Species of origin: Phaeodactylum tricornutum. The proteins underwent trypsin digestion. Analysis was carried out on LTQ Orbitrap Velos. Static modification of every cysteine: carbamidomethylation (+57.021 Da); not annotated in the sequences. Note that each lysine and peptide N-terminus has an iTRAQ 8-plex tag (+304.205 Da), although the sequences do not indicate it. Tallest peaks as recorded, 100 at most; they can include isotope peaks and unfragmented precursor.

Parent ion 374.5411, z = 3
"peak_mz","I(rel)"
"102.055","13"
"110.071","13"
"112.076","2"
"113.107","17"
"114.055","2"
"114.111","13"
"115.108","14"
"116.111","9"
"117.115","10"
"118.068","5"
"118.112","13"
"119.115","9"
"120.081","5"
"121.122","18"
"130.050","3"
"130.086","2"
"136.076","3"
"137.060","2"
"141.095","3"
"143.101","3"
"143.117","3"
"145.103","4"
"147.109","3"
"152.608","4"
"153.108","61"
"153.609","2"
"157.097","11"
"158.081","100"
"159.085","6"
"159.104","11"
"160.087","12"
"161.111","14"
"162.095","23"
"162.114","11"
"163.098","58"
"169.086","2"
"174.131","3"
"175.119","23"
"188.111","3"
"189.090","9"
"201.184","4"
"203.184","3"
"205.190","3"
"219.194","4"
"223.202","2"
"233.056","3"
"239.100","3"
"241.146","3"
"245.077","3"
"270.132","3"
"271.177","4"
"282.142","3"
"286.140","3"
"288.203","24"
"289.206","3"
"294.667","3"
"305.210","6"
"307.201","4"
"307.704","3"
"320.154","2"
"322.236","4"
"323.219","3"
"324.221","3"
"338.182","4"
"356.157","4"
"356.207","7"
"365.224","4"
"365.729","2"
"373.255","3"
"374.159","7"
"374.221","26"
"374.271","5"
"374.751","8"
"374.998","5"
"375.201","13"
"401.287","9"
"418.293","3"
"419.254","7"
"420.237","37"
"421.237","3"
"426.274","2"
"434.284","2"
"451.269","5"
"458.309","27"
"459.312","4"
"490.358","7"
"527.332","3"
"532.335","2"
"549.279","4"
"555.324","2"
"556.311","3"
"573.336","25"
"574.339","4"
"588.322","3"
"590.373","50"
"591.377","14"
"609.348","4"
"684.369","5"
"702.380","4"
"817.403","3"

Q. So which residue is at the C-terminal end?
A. Residue: arginine (R).

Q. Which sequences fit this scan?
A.
* DEN[+0.9840]GLLR [probable, 95%]

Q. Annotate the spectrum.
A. {"102.055": "imm E", "113.107": "reporter ion", "114.111": "reporter ion", "115.108": "reporter ion", "116.111": "reporter ion", "117.115": "reporter ion", "118.112": "reporter ion", "119.115": "reporter ion", "121.122": "reporter ion", "175.119": "y(1)+", "271.177": "y(2)-NH3+", "286.140": "int(N[+0.9840]GL)", "288.203": "y(2)+", "289.206": "y(2)+ 13C", "305.210": "cleaved tag", "401.287": "y(3)+", "420.237": "b(1)+", "421.237": "b(1)+ 13C", "458.309": "y(4)+", "459.312": "y(4)+ 13C", "549.279": "b(2)+", "556.311": "y(5)-NH3+", "573.336": "y(5)+", "574.339": "y(5)+ 13C", "684.369": "y(6)-H2O+", "702.380": "y(6)+"}